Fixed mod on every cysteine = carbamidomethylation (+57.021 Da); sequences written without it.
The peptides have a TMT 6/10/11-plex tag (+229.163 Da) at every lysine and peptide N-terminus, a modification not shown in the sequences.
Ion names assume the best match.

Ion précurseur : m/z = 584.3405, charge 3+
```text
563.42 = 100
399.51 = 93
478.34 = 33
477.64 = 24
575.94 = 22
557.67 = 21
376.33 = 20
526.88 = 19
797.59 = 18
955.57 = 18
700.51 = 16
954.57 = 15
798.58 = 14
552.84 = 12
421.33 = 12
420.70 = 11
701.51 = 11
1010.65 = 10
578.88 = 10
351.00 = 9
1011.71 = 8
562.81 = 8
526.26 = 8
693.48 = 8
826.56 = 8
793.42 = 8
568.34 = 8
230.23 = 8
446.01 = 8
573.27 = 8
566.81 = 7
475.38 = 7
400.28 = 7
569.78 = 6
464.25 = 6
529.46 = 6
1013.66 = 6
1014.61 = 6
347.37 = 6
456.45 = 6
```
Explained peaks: 347.37 is b4++, 351.00 is y4++, 376.33 is y1, 399.51 is y5++, 420.70 is b5++, 456.45 is y6++, 475.38 is y2, 477.64 is b6++, 526.26 is b7++, 693.48 is b4, 700.51 is y4, 797.59 is y5, 954.57 is b6
Best candidate: LNVHM(ox)NPPQVK (firm, 99%)
PTMs: oxidation on M5
Elemental formula: C72[13C]8H133N19[15N]2O20S
Intensity explained: 38%
Bond coverage: 6 of 10

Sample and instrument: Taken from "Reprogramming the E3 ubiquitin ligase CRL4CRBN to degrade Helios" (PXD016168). The sample material stems from Homo sapiens. The sample was digested using trypsin. Data were collected with CID fragmentation on Orbitrap Fusion Lumos. MS2 resolution: low (0.5 m/z tolerance).